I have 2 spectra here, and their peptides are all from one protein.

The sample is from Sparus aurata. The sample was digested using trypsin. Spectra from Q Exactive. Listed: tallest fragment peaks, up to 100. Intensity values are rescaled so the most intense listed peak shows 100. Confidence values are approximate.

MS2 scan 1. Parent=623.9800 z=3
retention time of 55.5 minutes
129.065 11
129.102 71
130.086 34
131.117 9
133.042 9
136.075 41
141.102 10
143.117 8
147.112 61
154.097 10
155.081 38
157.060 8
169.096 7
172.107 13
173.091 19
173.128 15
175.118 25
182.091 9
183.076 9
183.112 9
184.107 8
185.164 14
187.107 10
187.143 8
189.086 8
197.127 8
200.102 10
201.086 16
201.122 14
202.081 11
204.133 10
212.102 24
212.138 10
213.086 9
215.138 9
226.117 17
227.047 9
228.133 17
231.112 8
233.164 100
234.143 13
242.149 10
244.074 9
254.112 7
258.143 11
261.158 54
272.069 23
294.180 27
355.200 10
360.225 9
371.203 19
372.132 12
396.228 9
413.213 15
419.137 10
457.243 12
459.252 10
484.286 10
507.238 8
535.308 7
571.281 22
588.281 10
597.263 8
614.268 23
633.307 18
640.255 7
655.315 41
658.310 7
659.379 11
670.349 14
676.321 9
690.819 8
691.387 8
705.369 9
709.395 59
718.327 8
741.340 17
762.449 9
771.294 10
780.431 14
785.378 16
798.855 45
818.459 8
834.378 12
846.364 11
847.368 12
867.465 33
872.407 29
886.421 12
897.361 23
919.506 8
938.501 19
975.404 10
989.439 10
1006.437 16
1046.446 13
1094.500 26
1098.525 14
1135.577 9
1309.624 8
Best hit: FLVSNPNC(cam)ASAPQLHSK [confident]
Peak annotations: 129.102: y1-H2O | 130.086: y1-NH3 | 133.042: C(cam) immonium | 147.112: y1 | 233.164: a2 | 234.143: y2 | 261.158: b2 | 355.200: y6 2+ | 360.225: b3 | 371.203: y3 | 372.132: PNC(cam) internal | 484.286: y4 | 655.315: y12 2+ | 691.387: y6-H2O | 709.395: y6 | 780.431: y7 | 867.465: y8 | 938.501: y9 | 1098.525: y10 | 1309.624: y12

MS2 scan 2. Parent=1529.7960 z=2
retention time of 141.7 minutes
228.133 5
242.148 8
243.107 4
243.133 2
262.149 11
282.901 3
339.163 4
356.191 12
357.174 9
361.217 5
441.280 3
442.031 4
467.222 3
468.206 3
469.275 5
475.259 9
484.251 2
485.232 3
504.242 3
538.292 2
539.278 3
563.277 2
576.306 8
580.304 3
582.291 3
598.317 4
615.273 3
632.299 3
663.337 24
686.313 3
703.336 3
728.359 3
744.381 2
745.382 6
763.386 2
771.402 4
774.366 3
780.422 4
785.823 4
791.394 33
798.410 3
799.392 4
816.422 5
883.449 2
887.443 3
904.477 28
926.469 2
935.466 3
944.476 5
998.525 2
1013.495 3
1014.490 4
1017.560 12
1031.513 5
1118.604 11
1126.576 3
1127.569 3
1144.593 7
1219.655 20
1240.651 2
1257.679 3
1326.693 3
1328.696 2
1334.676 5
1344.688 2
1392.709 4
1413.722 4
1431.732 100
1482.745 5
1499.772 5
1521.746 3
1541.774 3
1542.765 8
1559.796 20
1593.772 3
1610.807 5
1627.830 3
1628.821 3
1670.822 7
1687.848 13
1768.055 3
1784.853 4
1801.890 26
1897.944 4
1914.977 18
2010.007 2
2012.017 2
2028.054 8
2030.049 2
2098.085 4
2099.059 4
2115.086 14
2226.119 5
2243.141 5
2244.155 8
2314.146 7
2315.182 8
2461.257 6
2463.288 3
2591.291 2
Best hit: LQNLEFAQSLLNQQPDTTIIQSTNVRS [confident]
Peak annotations: 228.133: NL internal | 242.148: b2 | 243.107: QN internal | 243.133: LE internal | 262.149: y2 | 339.163: b3-NH3 | 356.191: b3 | 357.174: NLE internal | 361.217: y3 | 441.280: a4 | 469.275: b4 | 475.259: y4 | 484.251: LNQQ internal | 485.232: QNLE internal | 504.242: NLEF internal | 576.306: y5 | 580.304: b5-H2O | 598.317: b5 | 663.337: y6 | 728.359: b6-NH3 | 745.382: b6 | 774.366: y7-NH3 | 791.394: y7 | 798.410: b7-H2O | 799.392: b7-NH3 | 816.422: b7 | 887.443: y8-NH3 | 904.477: y8 | 926.469: b8-H2O | 944.476: b8 | 1013.495: b9-H2O | 1014.490: b9-NH3 | 1017.560: y9 | 1031.513: b9 | 1118.604: y10 | 1126.576: b10-H2O | 1127.569: b10-NH3 | 1144.593: b10 | 1219.655: y11 | 1240.651: b11-NH3 | 1257.679: b11 | 1334.676: y12 | 1413.722: y13-H2O | 1431.732: y13 | 1482.745: b13-NH3 | 1499.772: b13 | 1541.774: y14-H2O | 1542.765: y14-NH3 | 1559.796: y14 | 1610.807: b14-NH3 | 1627.830: b14 | 1628.821: b14 M+1 | 1670.822: y15-NH3 | 1687.848: y15 | 1784.853: y16-NH3 | 1801.890: y16 | 1897.944: y17-NH3 | 1914.977: y17 | 2028.054: y18 | 2115.086: y19 | 2226.119: y20-NH3 | 2243.141: y20 | 2244.155: y20 M+1 | 2461.257: y22

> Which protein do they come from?
Periplakin (PPL, A0A671V0I1).